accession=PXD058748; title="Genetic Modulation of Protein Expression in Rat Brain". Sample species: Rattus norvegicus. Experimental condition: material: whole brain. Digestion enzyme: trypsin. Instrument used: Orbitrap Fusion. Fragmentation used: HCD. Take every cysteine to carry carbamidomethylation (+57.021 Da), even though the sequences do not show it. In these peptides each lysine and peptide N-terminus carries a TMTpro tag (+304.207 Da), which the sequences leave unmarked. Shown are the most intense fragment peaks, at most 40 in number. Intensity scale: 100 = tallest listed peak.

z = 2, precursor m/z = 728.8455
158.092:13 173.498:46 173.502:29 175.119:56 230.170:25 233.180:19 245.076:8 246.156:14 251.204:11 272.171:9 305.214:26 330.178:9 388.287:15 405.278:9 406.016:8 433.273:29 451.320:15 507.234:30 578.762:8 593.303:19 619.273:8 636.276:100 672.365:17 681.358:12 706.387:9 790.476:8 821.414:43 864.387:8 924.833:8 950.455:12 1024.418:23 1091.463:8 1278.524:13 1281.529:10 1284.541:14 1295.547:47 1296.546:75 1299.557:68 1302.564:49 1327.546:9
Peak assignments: 158.09: y1-17 | 175.12: y1 | 246.16: y2 | 305.21: whole tag | 330.18: y3-17 | 405.28: a1 | 433.27: b1 | 507.23: y4 | 593.30: b2 | 636.28: y5 | 706.39: b3 | 821.41: b4 | 864.39: y7 | 950.46: b5 | 1024.42: y8
Call: QCIDECTAR
Confidence: 0.99
Calculated monoisotopic mass: 1455.6771 Da | Bonds covered: 7 of 8 | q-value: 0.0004 | Order taken from the database: C6-T7